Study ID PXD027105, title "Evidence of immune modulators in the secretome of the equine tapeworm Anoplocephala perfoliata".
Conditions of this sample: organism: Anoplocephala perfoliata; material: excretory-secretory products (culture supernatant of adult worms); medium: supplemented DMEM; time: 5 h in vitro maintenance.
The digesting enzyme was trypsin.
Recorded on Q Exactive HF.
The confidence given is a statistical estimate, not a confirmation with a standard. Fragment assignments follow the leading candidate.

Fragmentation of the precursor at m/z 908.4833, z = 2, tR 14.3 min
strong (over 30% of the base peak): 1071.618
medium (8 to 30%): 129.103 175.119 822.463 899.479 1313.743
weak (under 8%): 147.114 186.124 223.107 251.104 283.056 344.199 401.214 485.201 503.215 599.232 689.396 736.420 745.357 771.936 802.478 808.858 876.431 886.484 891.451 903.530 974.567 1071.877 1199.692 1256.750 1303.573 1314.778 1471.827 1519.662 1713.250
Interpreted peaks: 175.119 [y1], 689.396 [y7], 802.478 [y8], 903.530 [y9], 974.567 [y10], 1071.618 [y11], 1199.692 [y12], 1256.750 [y13], 1313.743 [y14], 1471.827 [y16], 736.420 [y16(2+)], 771.936 [y17(2+)], 822.463 [y18(2+)], 503.215 [b6], 745.357 [b9], 886.484 [y9-17], 485.201 [b6-18], 599.232 [b8-18], 899.479 [p-18(2+)], 186.124 [internal GK]
Leading candidate: GDTAGTGGKPATLSTGAVVR
Estimated confidence: 0.99
Mods: none
Monoisotopic mass: 1814.9486 Da
Precursor mass error: +1.9 ppm
Intensity explained: 77%